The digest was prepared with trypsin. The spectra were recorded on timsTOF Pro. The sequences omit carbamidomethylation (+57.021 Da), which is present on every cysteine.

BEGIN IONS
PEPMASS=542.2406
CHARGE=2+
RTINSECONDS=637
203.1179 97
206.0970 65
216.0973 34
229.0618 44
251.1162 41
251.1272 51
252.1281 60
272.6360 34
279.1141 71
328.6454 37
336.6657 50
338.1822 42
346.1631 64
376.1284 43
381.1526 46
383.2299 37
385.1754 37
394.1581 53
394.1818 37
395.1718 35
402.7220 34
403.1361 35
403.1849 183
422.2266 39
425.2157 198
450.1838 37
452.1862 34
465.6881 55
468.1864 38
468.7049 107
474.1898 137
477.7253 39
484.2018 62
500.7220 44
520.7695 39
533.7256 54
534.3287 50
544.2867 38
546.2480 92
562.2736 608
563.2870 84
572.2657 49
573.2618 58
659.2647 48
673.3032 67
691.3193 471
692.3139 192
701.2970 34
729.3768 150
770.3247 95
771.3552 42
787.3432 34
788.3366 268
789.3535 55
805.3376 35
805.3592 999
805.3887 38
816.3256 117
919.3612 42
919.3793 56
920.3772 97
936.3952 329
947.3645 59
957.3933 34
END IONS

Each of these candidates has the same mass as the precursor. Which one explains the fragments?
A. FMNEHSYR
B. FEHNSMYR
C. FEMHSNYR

Answer: A
Tally of matched b and y ions: 11 for A, 3 for B and 3 for C.

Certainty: secure
Assigned peaks: y2 = 338.18, y3 = 425.22, y4 = 562.27, y5 = 691.32, y5(2+) = 346.16, y6 = 805.36, y6(2+) = 403.18, y7 = 936.40, y7(2+) = 468.70, b2 = 279.11, b5 = 659.26, y4-18(2+) = 272.64, y5-18 = 673.30, y6-18 = 787.34, y6-17 = 788.34, y6-18(2+) = 394.18, y7-17 = 919.38, b3-17 = 376.13, precursor-17(2+) = 533.73, internal NEH = 381.15, internal NEHS = 468.19